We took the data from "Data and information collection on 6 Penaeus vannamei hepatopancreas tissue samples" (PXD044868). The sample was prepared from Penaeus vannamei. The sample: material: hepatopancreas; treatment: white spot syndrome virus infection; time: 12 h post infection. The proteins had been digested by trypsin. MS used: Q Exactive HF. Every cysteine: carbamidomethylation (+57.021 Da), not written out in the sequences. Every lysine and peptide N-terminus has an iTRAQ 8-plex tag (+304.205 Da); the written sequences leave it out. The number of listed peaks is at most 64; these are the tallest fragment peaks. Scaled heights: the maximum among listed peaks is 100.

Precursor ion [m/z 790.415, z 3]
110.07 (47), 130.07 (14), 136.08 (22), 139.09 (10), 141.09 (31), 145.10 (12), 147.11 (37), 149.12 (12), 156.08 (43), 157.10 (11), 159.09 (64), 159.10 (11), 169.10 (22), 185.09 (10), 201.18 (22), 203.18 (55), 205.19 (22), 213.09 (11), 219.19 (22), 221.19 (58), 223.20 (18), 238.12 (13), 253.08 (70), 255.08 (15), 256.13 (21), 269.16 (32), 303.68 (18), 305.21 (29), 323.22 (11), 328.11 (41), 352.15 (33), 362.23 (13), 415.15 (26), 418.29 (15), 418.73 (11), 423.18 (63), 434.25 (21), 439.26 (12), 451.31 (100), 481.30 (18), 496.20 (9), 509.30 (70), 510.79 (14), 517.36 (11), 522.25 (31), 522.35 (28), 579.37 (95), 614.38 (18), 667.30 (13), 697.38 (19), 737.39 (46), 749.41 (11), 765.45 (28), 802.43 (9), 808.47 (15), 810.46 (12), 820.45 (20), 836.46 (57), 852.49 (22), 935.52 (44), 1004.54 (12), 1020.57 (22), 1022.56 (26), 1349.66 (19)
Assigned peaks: 451.31 -> y1, 522.35 -> y2, 579.37 -> y3, 765.45 -> y4, 852.49 -> y5, 1020.57 -> y7, 510.79 -> y7²⁺, 362.23 -> b1, 509.30 -> b2, 737.39 -> b4, 836.46 -> b5, 935.52 -> b6, 1022.56 -> b7, 1349.66 -> b10, 1004.54 -> b7-H2O, 481.30 -> a2, 808.47 -> a5, 238.12 -> int PAS-H2O, 256.13 -> int PAS, 415.15 -> int SPDD, 496.20 -> int PDDPA, 159.09 -> W immonium
Suggested sequence: GFPMVVSPDDPASWGAK (prob. 0.99)
Modifications: only the fixed ones
Chemical formula: C94[13C]14H165N25[15N]2O30S
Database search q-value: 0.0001
Source protein: Adenosine deaminase (C7M84_016424, A0A3R7LX68)
Species: Penaeus vannamei
Neutral mass: 2368.223 Da